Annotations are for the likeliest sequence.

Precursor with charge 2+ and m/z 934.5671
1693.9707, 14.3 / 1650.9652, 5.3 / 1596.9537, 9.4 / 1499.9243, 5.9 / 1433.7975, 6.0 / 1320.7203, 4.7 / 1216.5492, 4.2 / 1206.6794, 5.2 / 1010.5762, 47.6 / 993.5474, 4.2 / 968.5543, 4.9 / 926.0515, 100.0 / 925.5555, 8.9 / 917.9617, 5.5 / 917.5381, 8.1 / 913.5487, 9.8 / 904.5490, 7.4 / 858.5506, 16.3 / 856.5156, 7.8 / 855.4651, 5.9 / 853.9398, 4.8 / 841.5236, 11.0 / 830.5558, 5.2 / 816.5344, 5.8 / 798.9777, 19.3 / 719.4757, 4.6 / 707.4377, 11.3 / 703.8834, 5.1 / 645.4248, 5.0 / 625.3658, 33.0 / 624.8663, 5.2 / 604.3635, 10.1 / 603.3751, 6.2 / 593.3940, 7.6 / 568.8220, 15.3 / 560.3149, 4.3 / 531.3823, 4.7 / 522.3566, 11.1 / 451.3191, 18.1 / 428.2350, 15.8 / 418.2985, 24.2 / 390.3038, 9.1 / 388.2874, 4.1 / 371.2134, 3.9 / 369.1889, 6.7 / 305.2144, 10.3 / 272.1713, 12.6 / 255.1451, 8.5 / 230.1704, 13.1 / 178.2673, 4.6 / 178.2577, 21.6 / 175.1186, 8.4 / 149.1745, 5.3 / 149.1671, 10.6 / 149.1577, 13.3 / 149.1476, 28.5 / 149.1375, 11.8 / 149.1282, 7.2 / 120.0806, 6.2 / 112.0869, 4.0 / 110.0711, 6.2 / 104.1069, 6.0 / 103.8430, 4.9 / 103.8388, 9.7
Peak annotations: immonium R-NH3 (112.0869); immonium F (120.0806); y1 (175.1186); y2-NH3 (255.1451); y2 (272.1713); whole tag (305.2144); y3-NH3 (369.1889); a1 (390.3038); b1 (418.2985); b2 (531.3823); b9-NH3++ (603.3751); int. PPLGFL (625.3658); b3 (645.4248); b12++ (798.9777); a5 (830.5558); b5-NH3 (841.5236); b5 (858.5506); prec-H2O++ (925.5555); prec-NH3++ (926.0515); y9-NH3 (993.5474); y9 (1010.5762); y11-NH3 (1206.6794); y12-NH3 (1320.7203); y13-NH3 (1433.7975); b12 (1596.9537)
Top hit: [+304.2071]-ILNGRPPLGFLNPR 0.90
PTMs: a TMTpro tag on the N-terminus; Molecular formula: C80[13C]7H143N23[15N]2O20; Calculated mass: 1867.1117 Da; Bond coverage: 6 of 13; Precursor neutral mass: 1867.120 Da; Order taken from the database: G4-R5, P6-N12

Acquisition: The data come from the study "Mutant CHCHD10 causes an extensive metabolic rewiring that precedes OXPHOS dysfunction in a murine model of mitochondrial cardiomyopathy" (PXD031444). This sample is of Mus musculus origin. The sample: material: heart. Digestion was done with trypsin. Fragmentation: HCD; instrument: Orbitrap Fusion Lumos.